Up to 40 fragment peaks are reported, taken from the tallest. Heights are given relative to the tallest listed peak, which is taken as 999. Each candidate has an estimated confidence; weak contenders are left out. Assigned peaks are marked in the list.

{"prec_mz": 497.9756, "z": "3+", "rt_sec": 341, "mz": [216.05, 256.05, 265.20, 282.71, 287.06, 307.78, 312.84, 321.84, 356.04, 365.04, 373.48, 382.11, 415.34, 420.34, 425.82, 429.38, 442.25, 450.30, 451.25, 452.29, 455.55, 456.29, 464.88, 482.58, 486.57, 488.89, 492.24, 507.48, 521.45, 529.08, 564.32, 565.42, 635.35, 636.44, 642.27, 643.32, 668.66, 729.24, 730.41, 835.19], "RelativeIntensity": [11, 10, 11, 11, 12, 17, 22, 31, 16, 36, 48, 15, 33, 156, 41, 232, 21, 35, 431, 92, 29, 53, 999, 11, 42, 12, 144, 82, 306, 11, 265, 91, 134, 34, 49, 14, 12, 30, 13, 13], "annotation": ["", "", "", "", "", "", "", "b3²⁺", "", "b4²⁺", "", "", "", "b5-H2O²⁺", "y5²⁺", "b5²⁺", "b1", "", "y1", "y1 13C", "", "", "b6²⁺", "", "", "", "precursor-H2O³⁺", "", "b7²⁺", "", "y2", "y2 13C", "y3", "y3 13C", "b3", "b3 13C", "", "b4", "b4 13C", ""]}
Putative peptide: [+304.2054]-HSLSQAIK[+304.2054]
Probability correct: 99%
Formula: C52[13C]14H114N18[15N]2O18
Cleavages seen: 6 of 7
Protein's organism: Saccharomyces cerevisiae
Precursor neutral mass: 1490.905 Da

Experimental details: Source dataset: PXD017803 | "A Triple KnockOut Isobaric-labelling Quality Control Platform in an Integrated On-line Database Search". Organism(s): Saccharomyces cerevisiae. Peptides were produced with trypsin as the protease. Fragmentation used: CID. Fragment m/z values are accurate only to about 0.5.